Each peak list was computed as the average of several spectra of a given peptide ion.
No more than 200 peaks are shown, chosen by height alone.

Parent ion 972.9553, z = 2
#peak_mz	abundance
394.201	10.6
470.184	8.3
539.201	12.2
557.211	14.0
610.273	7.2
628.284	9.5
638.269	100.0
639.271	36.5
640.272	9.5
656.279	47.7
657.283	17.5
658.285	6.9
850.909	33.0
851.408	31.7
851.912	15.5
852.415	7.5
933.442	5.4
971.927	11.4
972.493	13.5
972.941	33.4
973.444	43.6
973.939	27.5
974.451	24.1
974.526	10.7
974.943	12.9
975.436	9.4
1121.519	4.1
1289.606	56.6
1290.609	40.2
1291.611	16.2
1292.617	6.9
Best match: DEPQSVPASTN[Deamidated]GTSISEPK [strong]
Molecular formula: C80H129N21O35
Calculated monoisotopic mass: 1943.8960 Da
Intensity explained: 89%
Bonds covered: 6 of 18
Assigned peaks:
470.184	b4
539.201	b5-H2O
557.211	b5
628.284	a6
638.269	b6-H2O
639.271	b6-H2O+i
640.272	b6-H2O+2i
656.279	b6
657.283	b6+i
658.285	b6+2i
850.909	y17^2
851.408	y17^2+i
851.912	y17^2+2i
852.415	y17^2+3i
933.442	y9
972.941	precursor^2
973.444	precursor^2+i
973.939	precursor^2+2i
974.451	precursor^2+3i
1121.519	y11
1289.606	y13
1290.609	y13+i
1291.611	y13+2i
1292.617	y13+3i

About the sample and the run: Biological source: Zea mays. Fragmentation was carried out by CID.